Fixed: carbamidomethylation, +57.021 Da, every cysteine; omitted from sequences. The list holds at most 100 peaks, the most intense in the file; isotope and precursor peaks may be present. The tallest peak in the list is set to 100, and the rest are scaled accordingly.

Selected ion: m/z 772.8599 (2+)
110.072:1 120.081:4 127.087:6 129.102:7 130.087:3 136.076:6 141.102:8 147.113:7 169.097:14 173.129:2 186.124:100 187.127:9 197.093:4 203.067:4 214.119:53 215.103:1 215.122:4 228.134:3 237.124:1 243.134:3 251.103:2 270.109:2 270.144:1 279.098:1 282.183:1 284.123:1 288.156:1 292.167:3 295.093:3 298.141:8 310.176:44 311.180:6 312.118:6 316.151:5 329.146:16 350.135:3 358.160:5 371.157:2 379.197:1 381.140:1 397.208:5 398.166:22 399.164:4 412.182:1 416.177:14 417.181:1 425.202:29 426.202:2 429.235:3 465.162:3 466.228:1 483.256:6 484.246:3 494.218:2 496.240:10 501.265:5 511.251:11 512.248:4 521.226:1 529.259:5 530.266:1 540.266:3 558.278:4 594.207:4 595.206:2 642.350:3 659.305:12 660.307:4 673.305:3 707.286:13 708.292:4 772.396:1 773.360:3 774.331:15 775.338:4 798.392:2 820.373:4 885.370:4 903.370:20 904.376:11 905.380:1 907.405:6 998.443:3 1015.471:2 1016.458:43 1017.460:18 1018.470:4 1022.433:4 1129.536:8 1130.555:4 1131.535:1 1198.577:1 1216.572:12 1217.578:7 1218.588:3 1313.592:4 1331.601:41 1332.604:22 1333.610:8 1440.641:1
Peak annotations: 186.124 = a(2) | 214.119 = b(2) | 310.176 = y(2) | 1016.458 = y(8) | 1331.601 = y(11) | 425.202 = y(3) | 398.166 = b(4)-H2O | 1332.604 = y(11) iso1 | 903.370 = y(7) | 1017.460 = y(8) iso1 | 329.146 = b(3) | 416.177 = b(4) | 1216.572 = y(10) | 659.305 = y(5) | 511.251 = b(5)-H2O | 904.376 = y(7) iso1 | 496.240 = y(4) | 187.127 = a(2) iso1 | 1333.610 = y(11) iso2 | 1129.536 = y(9) | 298.141 = int(DSI-H2O) | 147.113 = y(1) | 1217.578 = y(10) iso1 | 129.102 = y(1)-H2O | 312.118 = b(3)-NH3 | 311.180 = y(2) iso1 | 136.076 = Y immonium | 358.160 = int(LED) | 501.265 = a(5) | 529.259 = b(5) | 316.151 = int(DSI) | 215.122 = b(2) iso1 | 1018.470 = y(8) iso2 | 885.370 = y(7)-H2O | 1313.592 = y(11)-H2O | 203.067 = int(DS) | 197.093 = b(2)-NH3 | 660.307 = y(5) iso1 | 292.167 = y(2)-H2O | 1218.588 = y(10) iso2 | 465.162 = int(DYAN(+0.98)) | 243.134 = int(LE) | 130.087 = y(1)-NH3 | 350.135 = int(DYA) | 429.235 = int(DSIL) | 642.350 = b(6) | 998.443 = y(8)-H2O | 426.202 = y(3) iso1 | 251.103 = int(DY-CO) | 905.380 = y(7) iso2 | 417.181 = b(4) iso1 | 530.266 = b(5) iso1 | 215.103 = int(VD) | 279.098 = int(DY) | 521.226 = int(LEDY)
Peptide: NVDSILEDYAN(+0.98)YK
Confidence in the match: very strong
Alternatives: none
Molecular formula: C68H101N15O26 | Calculated monoisotopic mass: 1543.7042 Da | Error: +0.7 ppm | Explained intensity: 80% | Organism: Homo sapiens | Order not fixed by the main ion series: N1-V2, E7-D8

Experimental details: The sample comes from Homo sapiens. The proteins were cleaved with trypsin. Peptides were fragmented with HCD.